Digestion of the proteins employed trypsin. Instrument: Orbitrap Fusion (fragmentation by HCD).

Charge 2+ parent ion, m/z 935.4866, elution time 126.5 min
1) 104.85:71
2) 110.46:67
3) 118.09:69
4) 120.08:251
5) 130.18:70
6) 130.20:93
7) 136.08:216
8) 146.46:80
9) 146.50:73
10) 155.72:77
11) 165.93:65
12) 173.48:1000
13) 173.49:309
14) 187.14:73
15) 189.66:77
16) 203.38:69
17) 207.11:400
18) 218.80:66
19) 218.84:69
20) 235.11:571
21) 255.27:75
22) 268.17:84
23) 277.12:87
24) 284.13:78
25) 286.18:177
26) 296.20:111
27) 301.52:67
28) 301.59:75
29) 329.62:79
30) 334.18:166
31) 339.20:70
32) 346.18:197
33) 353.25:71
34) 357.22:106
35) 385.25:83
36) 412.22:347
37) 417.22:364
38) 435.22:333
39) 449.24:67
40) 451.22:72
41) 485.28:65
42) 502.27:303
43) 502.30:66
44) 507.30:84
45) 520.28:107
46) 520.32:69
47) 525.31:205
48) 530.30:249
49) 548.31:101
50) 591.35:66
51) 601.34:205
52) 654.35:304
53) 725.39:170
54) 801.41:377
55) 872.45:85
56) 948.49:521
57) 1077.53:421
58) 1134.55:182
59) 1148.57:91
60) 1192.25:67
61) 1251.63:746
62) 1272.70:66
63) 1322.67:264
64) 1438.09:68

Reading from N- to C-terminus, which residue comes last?
Valine, i.e. V.

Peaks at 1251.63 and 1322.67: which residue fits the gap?
The observed gap, 71.04, agrees with the residue mass of alanine (A), 71.04.

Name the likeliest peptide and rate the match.
AYVTLAPGEKIEFFEGV
Reliability: almost certain
Competing matches: none close

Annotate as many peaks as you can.
y1 118.09
y4 451.22
y11 1251.63
y12 1322.67
b2 235.11
b3 334.18
b4 435.22
b5 548.31
b12 1272.70
b4-H2O 417.22
b5-H2O 530.30
b6-H2O 601.34
a2 207.11
a5 520.32
internal TLA-H2O 268.17
internal PGE 284.13
internal TLA 286.18
internal LAPG 339.20
internal VTLA 385.25
internal PGEK 412.22
internal PGEKI 525.31
internal PGEKIE 654.35
Imm-F 120.08
Imm-Y 136.08